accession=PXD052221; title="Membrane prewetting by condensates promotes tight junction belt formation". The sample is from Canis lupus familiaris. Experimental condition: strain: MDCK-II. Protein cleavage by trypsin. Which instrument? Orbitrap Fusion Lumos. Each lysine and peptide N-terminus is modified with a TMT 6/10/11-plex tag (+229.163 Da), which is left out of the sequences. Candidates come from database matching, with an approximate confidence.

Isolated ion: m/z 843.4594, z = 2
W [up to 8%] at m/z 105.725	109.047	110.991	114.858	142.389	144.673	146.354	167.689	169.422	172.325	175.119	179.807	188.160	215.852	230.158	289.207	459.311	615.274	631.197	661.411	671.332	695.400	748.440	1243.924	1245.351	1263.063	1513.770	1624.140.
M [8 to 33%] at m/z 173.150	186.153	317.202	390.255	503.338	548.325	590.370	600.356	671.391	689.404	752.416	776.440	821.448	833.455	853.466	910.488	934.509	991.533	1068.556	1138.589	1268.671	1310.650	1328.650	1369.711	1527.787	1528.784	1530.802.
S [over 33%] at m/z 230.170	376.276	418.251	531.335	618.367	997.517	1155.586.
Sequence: STLSASGTGFGDK (prob. 0.99)
Theoretical neutral mass: 1684.9038 Da
Precursor error: +0.3 ppm
Matched intensity: 77%
Bond coverage: 11 of 12
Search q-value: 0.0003
Ion assignments: 230.170: cleaved tag, 289.207: a1, 317.202: b1, 376.276: y1, 390.255: a2, 418.251: b2, 503.338: a3, 531.335: b3, 548.325: y3, 590.370: a4, 600.356: b4-H2O, 618.367: b4, 661.411: a5, 671.391: b5-H2O, 689.404: b5, 695.400: y4, 748.440: a6, 752.416: y5, 776.440: b6, 833.455: b7, 853.466: y6, 910.488: y7, 934.509: b8, 991.533: b9, 997.517: y8, 1068.556: y9, 1138.589: b10, 1155.586: y10, 1268.671: y11, 1310.650: b12, 1369.711: y12